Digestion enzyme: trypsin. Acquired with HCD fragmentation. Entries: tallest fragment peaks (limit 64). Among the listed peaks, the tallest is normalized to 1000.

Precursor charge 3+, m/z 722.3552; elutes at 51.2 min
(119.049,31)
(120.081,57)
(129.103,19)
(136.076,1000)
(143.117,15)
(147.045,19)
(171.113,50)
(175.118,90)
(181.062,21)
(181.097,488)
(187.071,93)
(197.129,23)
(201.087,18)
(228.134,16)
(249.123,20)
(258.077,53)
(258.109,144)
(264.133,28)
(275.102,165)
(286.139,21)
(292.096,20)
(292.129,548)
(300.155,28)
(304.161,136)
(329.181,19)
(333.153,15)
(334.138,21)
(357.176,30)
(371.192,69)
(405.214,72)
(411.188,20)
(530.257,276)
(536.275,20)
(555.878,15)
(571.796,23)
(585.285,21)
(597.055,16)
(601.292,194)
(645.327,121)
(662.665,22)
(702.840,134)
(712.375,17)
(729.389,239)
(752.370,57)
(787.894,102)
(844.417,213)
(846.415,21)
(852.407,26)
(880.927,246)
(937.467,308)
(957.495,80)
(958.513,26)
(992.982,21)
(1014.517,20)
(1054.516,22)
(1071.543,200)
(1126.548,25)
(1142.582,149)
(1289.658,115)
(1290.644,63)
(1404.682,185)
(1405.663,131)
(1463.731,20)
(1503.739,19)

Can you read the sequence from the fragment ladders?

Precursor neutral mass is 2164.044 Da (m/z 722.3552, charge state 3+).

The y series is read from the C-terminus and starts from water plus a proton (19.018):
y1 175.118: +156.100 = R
y2 304.161: +129.043 = E
y4 530.257: +226.096 = a gap consistent with E + P
y5 601.292: +71.035 = A
y6 729.389: +128.097 = K
y7 844.417: +115.028 = D
y8 957.495: +113.078 = L/I
y9 1071.543: +114.048 = N
y10 1142.582: +71.039 = A
y11 1289.658: +147.076 = F
y12 1404.682: +115.024 = D
y13 1503.739: +99.057 = V
From the last y ion to the intact peptide (MH+): 661.31 = unidentified residues

From a start of one proton (1.007), the b ions read from the N-terminal end:
b2 292.129: +291.122 = a gap consistent with Q + Y
b3 405.214: +113.085 = L/I

Between the cleavages of b 405.214 and y 1503.739, by the precursor mass: 257.11 = a gap consistent with A + W, or E + Q

From these steps alone: [291.122 Da]L[257.11 Da]VDFANLDKA[226.096 Da]ER. L is written for L/I.

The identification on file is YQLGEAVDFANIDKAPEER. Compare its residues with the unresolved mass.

YQ weighs 291.122, for the gap of 291.122.
GEA weighs 257.101, for the gap of 257.11.
PE weighs 226.095, for the gap of 226.096.
Total: 2164.044 Da calculated, 2164.044 Da from the precursor.

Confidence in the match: almost certain
Peak annotations: 120.081 = Imm-F; 136.076 = Imm-Y; 143.117 = LG-CO internal; 171.113 = LG internal; 175.118 = y1; 187.071 = GE internal; 201.087 = EA internal; 228.134 = NI internal; 258.109 = GEA internal; 264.133 = a2; 275.102 = b2-NH3; 286.139 = AVD internal; 292.129 = b2; 300.155 = LGE internal; 304.161 = y2; 333.153 = FAN internal; 334.138 = DFA internal; 357.176 = GEAV internal; 371.192 = LGEA internal; 405.214 = b3; 530.257 = y4; 536.275 = y9 2+; 571.796 = y10 2+; 601.292 = y5; 645.327 = y11 2+; 702.840 = y12 2+; 729.389 = y6; 752.370 = y13 2+; 787.894 = y14 2+; 844.417 = y7; 852.407 = y15 2+; 880.927 = y16 2+; 937.467 = y17 2+; 957.495 = y8; 992.982 = y18-NH3 2+; 1054.516 = y9-NH3; 1071.543 = y9; 1142.582 = y10; 1289.658 = y11; 1404.682 = y12; 1503.739 = y13